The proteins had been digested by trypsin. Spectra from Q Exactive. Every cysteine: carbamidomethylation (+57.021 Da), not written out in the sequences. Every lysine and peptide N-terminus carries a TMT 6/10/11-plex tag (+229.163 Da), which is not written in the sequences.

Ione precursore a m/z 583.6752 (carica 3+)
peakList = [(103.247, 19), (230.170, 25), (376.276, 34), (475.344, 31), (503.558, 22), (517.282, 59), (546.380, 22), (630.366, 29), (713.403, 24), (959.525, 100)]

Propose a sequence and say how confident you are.
GTELTLDMLAVK, confident

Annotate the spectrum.
959.525 is b7 | 517.282 is b3 | 376.276 is y1 | 475.344 is y2 | 630.366 is b4 | 230.170 is whole tag | 713.403 is b5-H2O | 546.380 is y3

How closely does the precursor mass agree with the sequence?
The calculated m/z equals 583.6793; accordingly, the error equals -7.0 ppm.